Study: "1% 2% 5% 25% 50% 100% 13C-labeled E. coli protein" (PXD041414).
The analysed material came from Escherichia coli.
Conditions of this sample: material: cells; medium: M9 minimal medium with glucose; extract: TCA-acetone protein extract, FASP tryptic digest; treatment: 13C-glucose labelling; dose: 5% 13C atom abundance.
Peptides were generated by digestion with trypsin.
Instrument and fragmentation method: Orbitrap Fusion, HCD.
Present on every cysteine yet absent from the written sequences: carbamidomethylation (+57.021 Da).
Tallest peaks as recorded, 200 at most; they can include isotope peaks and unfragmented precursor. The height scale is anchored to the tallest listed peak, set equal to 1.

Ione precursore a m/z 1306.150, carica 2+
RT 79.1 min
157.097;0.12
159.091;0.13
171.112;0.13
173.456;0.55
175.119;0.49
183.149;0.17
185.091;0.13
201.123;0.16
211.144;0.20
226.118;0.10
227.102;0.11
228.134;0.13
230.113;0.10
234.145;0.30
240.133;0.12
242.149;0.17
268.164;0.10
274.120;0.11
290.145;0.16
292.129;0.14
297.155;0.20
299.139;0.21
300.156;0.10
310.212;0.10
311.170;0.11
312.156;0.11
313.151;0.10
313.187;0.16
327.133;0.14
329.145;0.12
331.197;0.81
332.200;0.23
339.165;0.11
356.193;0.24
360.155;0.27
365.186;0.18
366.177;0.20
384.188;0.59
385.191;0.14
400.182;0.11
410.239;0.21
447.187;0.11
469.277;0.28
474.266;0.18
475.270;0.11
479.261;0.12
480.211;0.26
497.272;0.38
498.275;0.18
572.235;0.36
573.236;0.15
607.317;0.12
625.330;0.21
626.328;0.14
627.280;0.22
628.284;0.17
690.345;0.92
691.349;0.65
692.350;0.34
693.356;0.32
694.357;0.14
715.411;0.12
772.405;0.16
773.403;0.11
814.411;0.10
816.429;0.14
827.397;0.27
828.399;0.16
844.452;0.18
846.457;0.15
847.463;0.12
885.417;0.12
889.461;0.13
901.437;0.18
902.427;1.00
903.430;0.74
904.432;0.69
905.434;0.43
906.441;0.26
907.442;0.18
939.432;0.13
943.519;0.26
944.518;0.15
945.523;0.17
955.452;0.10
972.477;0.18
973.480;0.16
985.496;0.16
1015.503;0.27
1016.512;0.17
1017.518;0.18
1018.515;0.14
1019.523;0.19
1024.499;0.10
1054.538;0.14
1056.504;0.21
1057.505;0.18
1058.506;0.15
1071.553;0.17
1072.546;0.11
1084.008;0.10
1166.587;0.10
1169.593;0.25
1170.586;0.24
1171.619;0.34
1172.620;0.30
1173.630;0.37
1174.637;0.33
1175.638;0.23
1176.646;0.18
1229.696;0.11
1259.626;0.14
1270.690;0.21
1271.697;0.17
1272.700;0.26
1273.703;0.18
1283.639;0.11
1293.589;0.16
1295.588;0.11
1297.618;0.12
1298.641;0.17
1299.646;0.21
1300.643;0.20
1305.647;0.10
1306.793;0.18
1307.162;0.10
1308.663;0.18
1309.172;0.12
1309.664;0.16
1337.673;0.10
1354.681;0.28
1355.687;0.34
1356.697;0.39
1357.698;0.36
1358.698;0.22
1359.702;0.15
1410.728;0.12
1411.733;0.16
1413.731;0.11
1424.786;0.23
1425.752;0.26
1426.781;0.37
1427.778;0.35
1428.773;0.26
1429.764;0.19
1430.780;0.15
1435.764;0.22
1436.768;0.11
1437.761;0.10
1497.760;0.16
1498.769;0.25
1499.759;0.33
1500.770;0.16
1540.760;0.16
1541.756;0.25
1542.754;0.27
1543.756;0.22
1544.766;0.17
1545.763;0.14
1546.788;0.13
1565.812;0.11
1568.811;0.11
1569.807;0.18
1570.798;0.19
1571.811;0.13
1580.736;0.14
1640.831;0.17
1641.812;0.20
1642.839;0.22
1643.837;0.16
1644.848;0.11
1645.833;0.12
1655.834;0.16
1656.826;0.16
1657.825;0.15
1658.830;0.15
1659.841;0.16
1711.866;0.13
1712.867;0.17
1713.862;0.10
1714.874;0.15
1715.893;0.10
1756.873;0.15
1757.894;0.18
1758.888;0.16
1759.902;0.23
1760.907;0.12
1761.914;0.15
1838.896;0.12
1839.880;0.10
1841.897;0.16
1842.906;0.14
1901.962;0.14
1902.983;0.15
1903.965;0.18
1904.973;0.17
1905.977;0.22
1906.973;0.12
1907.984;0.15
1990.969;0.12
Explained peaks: 234.15 = y2, 331.20 = y3, 690.35 = y6, 902.43 = y8, 1015.50 = y9, 1425.75 = y13, 1540.76 = y14, 185.09 = b2, 313.15 = b4, 384.19 = b5, 497.27 = b6, 625.33 = b7, 772.41 = b8, 901.44 = b9, 972.48 = b10, 1071.55 = b11, 1354.68 = b14, 313.19 = y3-H2O, 1337.67 = y12-NH3, 1169.59 = y22-H2O(2+), 366.18 = b5-H2O, 479.26 = b6-H2O, 607.32 = b7-H2O, 955.45 = b10-NH3, 1054.54 = b11-NH3, 157.10 = a2, 228.13 = a3, 356.19 = a5, 469.28 = a6, 1297.62 = p-NH3(2+), 226.12 = internal PAG, 242.15 = internal GAI, 297.16 = internal PAGA, 300.16 = internal EAV, 360.16 = internal DPF, 410.24 = internal PAGAI, 447.19 = internal FDPS, 572.24 = internal PDPFD, 332.20 = y3 M+1, 385.19 = b5 M+1, 498.28 = b6 M+1, 573.24 = internal PDPFD M+1, 626.33 = b7 M+1, 691.35 = y6 M+1, 692.35 = y6 M+2, 773.40 = b8 M+1, 903.43 = y8 M+1, 904.43 = y8 M+2, 905.43 = y8 M+3, 973.48 = b10 M+1, 1016.51 = y9 M+1, 1017.52 = y9 M+2, 1018.52 = y9 M+3, 1355.69 = b14 M+1, 1356.70 = b14 M+2, 1357.70 = b14 M+3, 1541.76 = y14 M+1, 1542.75 = y14 M+2, 1543.76 = y14 M+3
Rank 1: SPAGAIQFEAVDAPEIIPDPFDPSK
Probability: 99%
Modified residues: none; Theoretical neutral mass: 2610.2853 Da; Share of listed intensity explained: 40%; Bonds covered: 16 of 24; From protein: Catalase-peroxidase 1 (katG1, Q7A978); Measured neutral mass: 2610.285 Da; Residues whose order the peaks leave open: S1-P2, A3-G4, A13-P14, E15-I16, P18-D19, P20-D22, S24-K25